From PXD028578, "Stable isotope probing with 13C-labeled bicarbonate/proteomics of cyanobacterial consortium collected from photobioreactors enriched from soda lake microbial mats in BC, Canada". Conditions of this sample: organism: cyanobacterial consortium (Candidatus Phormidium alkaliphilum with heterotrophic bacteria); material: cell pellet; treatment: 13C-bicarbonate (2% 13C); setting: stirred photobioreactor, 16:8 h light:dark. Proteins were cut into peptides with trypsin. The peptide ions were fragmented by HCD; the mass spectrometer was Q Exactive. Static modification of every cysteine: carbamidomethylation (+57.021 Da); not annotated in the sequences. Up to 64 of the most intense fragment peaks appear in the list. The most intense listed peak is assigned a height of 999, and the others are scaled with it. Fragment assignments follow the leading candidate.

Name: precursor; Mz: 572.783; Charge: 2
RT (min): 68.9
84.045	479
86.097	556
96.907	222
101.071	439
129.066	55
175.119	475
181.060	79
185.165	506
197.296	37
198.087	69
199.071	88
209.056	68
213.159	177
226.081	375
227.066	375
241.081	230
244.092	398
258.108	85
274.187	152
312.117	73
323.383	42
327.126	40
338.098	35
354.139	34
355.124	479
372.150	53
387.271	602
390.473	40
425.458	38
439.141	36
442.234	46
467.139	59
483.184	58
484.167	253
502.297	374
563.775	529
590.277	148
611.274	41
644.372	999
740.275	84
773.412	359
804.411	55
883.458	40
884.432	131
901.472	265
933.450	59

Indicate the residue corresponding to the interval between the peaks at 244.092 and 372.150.
Difference 128.058, in line with glutamine (Q) (residue mass 128.059).

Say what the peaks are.
  84.045 imm E-H2O
  86.097 imm L/I
  101.071 a1
  175.119 y1
  185.165 int(LV-CO)
  213.159 int(LV)
  226.081 b2-H2O
  227.066 b2-NH3
  244.092 b2
  258.108 int(QE)
  274.187 y2
  354.139 b3-H2O
  355.124 b3-NH3
  372.150 b3
  387.271 y3
  442.234 y8-H2O++
  483.184 b4-H2O
  484.167 b4-NH3
  502.297 y4
  563.775 p-H2O++
  644.372 y6
  773.412 y7
  883.458 y8-H2O
  901.472 y8

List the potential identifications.
QDQEAADLVR
Probability: 0.99

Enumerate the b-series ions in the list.
b2 and b3.

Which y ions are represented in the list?
y1, y2, y3, y4, y6, y7 and y8.

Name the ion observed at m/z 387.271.
m/z 387.271 is y3: the last 3 residues (LVR), charge 1+.